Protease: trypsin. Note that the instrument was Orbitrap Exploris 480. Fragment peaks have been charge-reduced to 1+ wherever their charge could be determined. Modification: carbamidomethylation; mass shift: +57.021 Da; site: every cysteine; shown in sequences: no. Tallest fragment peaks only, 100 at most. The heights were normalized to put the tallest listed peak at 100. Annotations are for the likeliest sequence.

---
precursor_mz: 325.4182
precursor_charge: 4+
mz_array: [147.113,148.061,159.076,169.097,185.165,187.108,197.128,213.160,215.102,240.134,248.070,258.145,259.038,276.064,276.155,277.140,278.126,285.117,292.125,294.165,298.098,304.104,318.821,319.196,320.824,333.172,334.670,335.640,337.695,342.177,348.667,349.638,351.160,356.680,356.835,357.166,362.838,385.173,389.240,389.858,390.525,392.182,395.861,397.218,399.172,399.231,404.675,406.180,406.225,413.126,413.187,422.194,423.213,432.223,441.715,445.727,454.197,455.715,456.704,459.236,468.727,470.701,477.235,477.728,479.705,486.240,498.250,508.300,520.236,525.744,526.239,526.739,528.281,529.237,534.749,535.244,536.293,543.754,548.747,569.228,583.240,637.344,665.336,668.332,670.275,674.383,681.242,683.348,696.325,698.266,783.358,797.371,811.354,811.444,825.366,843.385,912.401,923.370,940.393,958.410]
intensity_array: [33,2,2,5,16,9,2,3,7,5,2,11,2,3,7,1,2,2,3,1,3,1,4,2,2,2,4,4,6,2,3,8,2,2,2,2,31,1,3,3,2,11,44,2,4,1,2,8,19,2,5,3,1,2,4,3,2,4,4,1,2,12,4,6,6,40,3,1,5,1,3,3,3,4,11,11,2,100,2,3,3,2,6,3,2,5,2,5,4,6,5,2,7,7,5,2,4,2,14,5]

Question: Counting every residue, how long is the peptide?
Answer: Residue count: 10.

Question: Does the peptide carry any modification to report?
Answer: None to report.

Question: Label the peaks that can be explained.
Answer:
- 147.113: y1
- 276.155: y2
- 389.240: y3
- 674.383: y5
- 337.695: y5^2
- 811.444: y6
- 406.225: y6^2
- 486.240: y7^2
- 543.754: y8^2
- 362.838: y8^3
- 395.861: y9^3
- 213.160: b2
- 455.715: b7^2
- 258.145: y2-H2O
- 397.218: y6-H2O^2
- 477.235: y7-H2O^2
- 477.728: y7-NH3^2
- 534.749: y8-H2O^2
- 535.244: y8-NH3^2
- 185.165: a2
- 187.108: internal VD-CO
- 215.102: internal VD
- 248.070: internal DC-CO
- 276.064: internal DC
- 294.165: internal HR
- 298.098: internal CH
- 413.126: internal DCH
- 423.213: internal HRE
- 454.197: internal CHR
- 528.281: internal RELE
- 536.293: internal HREL
- 569.228: internal DCHR
- 583.240: internal CHRE

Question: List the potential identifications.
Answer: LVDCHRELEK
Posterior probability: 0.99

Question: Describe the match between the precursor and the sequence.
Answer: The error is -0.9 ppm, given a calculated m/z of 325.4185.

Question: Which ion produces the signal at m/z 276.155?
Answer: At m/z 276.155 the ion is y2, which denotes the last 2 residues (EK), charge 1+.

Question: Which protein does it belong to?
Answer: DNA repair protein RAD50 (RAD50, Q92878), residues 322 to 331.

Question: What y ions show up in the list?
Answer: y1, y2, y3, y5, y6, y7, y8 and y9.